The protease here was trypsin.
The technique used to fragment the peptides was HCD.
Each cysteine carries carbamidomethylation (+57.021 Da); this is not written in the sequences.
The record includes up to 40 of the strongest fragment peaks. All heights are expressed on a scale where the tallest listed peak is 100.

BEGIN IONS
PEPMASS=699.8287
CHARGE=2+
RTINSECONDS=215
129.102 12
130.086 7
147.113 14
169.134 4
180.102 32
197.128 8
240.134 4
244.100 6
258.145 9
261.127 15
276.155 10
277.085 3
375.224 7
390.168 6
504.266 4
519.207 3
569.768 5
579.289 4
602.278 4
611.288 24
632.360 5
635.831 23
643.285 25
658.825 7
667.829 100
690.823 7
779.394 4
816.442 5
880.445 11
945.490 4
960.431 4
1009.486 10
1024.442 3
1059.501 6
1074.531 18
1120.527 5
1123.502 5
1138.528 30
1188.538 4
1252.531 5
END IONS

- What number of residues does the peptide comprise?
  11 residues long.

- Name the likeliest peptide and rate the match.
  IM(ox)EETM(ox)KEVEK
Confidence: 99%

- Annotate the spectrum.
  [(147.11, "y1 +K"), (276.16, "y2 +E"), (375.22, "y3 +V"), (504.27, "y4 +E"), (632.36, "y5 +K"), (779.39, "y6 +M(ox)"), (880.45, "y7 +T"), (1009.49, "y8 +E"), (1138.53, "y9 +E"), (569.77, "y9 2+"), (643.29, "y10 2+ +M(ox)"), (261.13, "b2 +IM(ox)"), (390.17, "b3 +E"), (519.21, "b4 +E"), (1123.50, "b9"), (1252.53, "b10 +E"), (129.10, "y1-H2O"), (130.09, "y1-NH3"), (258.15, "y2-H2O"), (816.44, "y7-CH4SO"), (945.49, "y8-CH4SO"), (1074.53, "y9-CH4SO"), (1120.53, "y9-H2O"), (611.29, "y10-CH4SO 2+"), (197.13, "b2-CH4SO"), (960.43, "b8-CH4SO"), (1059.50, "b9-CH4SO"), (1188.54, "b10-CH4SO"), (667.83, "p-CH4SO 2+"), (690.82, "p-H2O 2+"), (277.09, "int(M(ox)E)")]

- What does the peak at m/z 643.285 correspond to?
  Peak at m/z 643.285, assigned y10 2+: the last 10 residues (MEETMKEVEK), charge 2+.

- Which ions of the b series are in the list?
  b2, b3, b4, b9 and b10.

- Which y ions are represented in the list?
  y1, y2, y3, y4, y5, y6, y7, y8, y9 and y10.

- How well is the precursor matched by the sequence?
  Expected m/z 699.8282; deviation +0.7 ppm.